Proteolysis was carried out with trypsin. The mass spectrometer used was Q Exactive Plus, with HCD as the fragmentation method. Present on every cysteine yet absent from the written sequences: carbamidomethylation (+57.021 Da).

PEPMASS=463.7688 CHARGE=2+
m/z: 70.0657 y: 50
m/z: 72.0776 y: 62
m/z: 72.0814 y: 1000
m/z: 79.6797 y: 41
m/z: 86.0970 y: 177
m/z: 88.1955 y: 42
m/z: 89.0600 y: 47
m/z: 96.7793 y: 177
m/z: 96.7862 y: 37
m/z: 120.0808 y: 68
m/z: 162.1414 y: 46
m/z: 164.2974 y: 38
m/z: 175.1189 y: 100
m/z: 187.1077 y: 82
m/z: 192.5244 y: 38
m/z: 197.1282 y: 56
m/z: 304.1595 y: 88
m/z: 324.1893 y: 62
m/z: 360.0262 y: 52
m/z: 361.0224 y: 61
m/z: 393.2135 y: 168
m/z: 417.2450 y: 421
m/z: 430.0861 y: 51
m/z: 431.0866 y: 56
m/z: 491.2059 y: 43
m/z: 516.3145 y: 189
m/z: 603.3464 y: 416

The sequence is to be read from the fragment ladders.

The 2+ precursor ion, m/z 463.7688, has neutral mass 925.523 Da.

y series, reading in from the C-terminus, initial value water plus a proton (19.018):
y1 175.1189: +156.1011 = R
y2 304.1595: +129.0406 = E
y3 417.2450: +113.0855 = L/I
y4 516.3145: +99.0695 = V
y5 603.3464: +87.0319 = S
Whole peptide (MH+) minus the last y ion: 323.18 = a gap that this step does not resolve

Reading, N- to C-terminus: <gap 323.18>SVLER (unresolved stretches are given as masses). I and L are not distinguished.

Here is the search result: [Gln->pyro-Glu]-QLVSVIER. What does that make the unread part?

323.18: [Gln->pyro-Glu]-QLV, 323.185 by calculation
The peptide's calculated mass is 925.523 Da.

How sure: 99%
Peak identities: 72.0814 = imm V | 86.0970 = imm L/I | 175.1189 = y1 | 187.1077 = VS internal | 197.1282 = a2 | 304.1595 = y2 | 324.1893 = b3 | 393.2135 = b4-H2O | 417.2450 = y3 | 516.3145 = y4 | 603.3464 = y5